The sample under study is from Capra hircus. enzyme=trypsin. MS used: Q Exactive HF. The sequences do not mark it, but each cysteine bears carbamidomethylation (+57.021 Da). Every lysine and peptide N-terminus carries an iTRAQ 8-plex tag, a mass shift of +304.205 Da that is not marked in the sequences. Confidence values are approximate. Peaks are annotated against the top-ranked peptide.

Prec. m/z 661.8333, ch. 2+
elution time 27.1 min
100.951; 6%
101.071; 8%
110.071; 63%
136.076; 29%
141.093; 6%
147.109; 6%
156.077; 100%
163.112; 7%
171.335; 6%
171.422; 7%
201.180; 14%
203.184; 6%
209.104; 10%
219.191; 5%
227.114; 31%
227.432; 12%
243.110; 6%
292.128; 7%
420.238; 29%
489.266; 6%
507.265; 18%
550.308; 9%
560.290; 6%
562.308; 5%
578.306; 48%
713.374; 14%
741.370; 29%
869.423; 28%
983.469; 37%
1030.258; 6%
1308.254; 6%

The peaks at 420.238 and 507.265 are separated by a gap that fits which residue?
Observed 87.027, residue mass 87.032, matched to serine (S).

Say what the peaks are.
y1 (156.077), y2 (227.114), b1 (420.238), b2 (507.265), b3 (578.306), b4 (741.370), b5 (869.423), b6 (983.469), y2-H2O (209.104), b2-H2O (489.266), b3-H2O (560.290), a3 (550.308), a4 (713.374), internal QN (243.110), internal YQ (292.128), Q immonium (101.071), H immonium (110.071), Y immonium (136.076)

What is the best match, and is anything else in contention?
DSAYQNIAH (confidence 99%)

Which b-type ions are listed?
b1, b2, b3, b4, b5 and b6.

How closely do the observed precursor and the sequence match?
Since the calculated m/z is 661.8357, the error works out to -3.7 ppm.